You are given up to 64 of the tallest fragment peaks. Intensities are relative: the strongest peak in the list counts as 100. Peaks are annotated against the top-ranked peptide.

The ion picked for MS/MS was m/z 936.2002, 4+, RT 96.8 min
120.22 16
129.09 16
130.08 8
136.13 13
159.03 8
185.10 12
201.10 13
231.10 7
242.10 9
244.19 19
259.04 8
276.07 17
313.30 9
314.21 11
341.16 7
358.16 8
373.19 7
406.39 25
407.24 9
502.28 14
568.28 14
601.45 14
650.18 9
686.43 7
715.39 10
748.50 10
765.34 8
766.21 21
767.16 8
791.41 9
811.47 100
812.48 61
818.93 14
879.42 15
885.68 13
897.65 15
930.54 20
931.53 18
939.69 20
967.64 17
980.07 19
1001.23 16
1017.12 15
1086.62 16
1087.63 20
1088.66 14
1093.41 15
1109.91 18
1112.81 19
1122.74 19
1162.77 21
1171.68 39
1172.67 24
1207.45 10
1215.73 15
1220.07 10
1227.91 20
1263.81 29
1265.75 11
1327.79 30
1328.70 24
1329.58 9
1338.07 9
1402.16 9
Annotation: 244.19 [y2 +PK], 373.19 [y3 +E], 502.28 [y4 +E], 601.45 [y5 +V], 358.16 [y6 2+ +L], 811.47 [y7 +P], 406.39 [y7 2+], 939.69 [y8 +Q], 1086.62 [y9 +F], 1215.73 [y10 +E], 1122.74 [b21 2+], 1171.68 [b22 2+ +V], 1402.16 [b26 2+], 129.09 [y1-H2O], 120.22 [imm. F], 136.13 [imm. Y], 812.48 [y7 13C]
Call: KYEATLEKCCAEANPPACYGTVLAEFQPLVEEPK, probable
Chemical formula: C166H257N39O53S3; Intensity explained: 39%; Source protein: Albumin (Alb, P07724); Protein positions: 376-409; Protein's organism: Mus musculus; Neutral mass: 3740.772 Da

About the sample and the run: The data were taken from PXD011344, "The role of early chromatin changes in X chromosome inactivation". Taxon: Mus musculus. Protein cleavage by trypsin. Recorded with HCD fragmentation (instrument: Orbitrap Fusion). Fragment masses are of low resolution, good to about 0.5 m/z.